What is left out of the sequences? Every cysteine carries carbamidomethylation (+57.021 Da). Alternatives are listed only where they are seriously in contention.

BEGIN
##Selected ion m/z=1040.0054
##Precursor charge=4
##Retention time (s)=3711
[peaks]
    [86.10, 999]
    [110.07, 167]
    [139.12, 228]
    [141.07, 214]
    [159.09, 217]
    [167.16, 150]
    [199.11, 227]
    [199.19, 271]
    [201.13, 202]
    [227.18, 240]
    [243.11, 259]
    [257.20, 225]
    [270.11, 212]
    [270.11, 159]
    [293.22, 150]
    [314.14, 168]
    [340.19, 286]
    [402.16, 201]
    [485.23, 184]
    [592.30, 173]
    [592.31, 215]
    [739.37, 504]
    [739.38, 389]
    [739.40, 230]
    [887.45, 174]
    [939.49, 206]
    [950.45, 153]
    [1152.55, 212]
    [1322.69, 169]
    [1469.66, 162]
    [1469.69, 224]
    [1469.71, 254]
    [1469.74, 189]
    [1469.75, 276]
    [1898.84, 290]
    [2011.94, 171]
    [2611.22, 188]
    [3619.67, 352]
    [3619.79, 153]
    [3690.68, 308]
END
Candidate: GTQDVAPLEMTKWFDTNYHYLVPELGPDTVFTADSAK
Certainty: 0.60
Close rivals: something else, probability 0.40
Measured neutral mass: 4155.992 Da
Assigned peaks: 86.10 immonium L/I; 739.37 y7; 340.19 int PLE; 159.09 immonium W; 141.07 b2-H2O; 270.11 b3-NH3; 939.49 y9; 402.16 b4; 592.30 y6; 314.14 int PDT; 110.07 immonium H

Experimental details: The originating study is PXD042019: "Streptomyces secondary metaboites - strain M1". The sample derives from Streptomyces globisporus. Cleaved with trypsin. Data acquired on TripleTOF 5600.